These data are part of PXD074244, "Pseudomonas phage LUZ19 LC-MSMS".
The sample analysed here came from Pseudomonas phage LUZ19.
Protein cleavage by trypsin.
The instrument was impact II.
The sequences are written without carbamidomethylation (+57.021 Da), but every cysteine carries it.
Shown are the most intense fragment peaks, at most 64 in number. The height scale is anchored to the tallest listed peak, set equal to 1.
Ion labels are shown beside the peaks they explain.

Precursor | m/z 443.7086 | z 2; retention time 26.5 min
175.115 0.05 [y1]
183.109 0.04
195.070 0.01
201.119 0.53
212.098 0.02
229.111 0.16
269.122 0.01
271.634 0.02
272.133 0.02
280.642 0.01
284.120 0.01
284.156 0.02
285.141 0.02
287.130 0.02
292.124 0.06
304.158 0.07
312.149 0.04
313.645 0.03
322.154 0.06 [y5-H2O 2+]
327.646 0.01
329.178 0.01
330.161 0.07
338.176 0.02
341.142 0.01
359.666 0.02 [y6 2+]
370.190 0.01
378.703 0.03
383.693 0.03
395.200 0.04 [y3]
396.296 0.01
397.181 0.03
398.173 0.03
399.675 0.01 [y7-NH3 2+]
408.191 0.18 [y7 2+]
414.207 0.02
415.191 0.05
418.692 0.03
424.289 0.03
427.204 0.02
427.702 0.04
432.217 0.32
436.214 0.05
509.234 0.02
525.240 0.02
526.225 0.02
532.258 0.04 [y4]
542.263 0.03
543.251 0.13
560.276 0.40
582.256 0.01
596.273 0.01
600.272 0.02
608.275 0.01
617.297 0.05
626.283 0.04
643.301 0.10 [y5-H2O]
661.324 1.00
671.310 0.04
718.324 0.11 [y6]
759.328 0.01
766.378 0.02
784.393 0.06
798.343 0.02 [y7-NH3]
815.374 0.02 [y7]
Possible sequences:
1) APGEHYGR	possible
Observed mass: 885.403 Da